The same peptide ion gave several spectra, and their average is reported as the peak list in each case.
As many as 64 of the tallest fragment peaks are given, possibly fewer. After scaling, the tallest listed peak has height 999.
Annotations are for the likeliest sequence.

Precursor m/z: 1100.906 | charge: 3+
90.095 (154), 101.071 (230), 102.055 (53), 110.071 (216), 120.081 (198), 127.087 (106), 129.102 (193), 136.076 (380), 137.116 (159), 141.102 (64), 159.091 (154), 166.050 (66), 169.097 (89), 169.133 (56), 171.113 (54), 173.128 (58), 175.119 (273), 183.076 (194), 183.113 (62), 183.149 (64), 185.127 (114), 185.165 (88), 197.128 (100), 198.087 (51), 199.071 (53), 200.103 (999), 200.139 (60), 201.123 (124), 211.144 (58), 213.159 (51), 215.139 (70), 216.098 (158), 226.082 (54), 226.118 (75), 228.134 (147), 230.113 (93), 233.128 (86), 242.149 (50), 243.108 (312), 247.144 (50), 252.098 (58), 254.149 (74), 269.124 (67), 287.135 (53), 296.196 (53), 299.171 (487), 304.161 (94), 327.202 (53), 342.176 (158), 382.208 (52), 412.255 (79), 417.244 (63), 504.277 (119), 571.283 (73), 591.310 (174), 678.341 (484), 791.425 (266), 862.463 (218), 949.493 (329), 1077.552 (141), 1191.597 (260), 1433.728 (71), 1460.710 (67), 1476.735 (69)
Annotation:
200.10: b2
299.17: b3
678.34: y6
949.49: y9
243.11: internal-QN
175.12: y1
791.43: y7
1191.60: y11
101.07: immonium Q
862.46: y8
183.08: b2-NH3
591.31: y5
216.10: internal-TN
342.18: internal-NNI
228.13: internal-QV
1077.55: y10
201.12: internal-SL
504.28: y4
185.13: internal-AL
197.13: internal-IT-H2O
304.16: y2
230.11: internal-TQ
185.17: internal-VI-CO
412.26: b4
1433.73: b27-H2O^2
215.14: internal-IT
417.24: y3
183.11: internal-SL-H2O
200.14: internal-QV-CO
173.13: internal-SL-CO
102.06: immonium E
287.14: y2-NH3
213.16: internal-VI
198.09: internal-TN-H2O
ID: AQVIN[Deamidated]TNSLSLITQNNINK[Acetyl]NQSALSSSIER
Estimated probability: 90%
Modified residues: deamidation on N5 and acetylation on K19 | Elemental formula: C137H234N42O52 | Theoretical neutral mass: 3299.6957 Da | Matched intensity: 68% | Backbone bonds with an ion: 14 of 29 | Source protein: Flagellin (fliC, P04949) | Taxon: Escherichia coli | Order taken from the database: A1-Q2, N5-K19

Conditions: organism=Escherichia coli. The fragmentation method was HCD.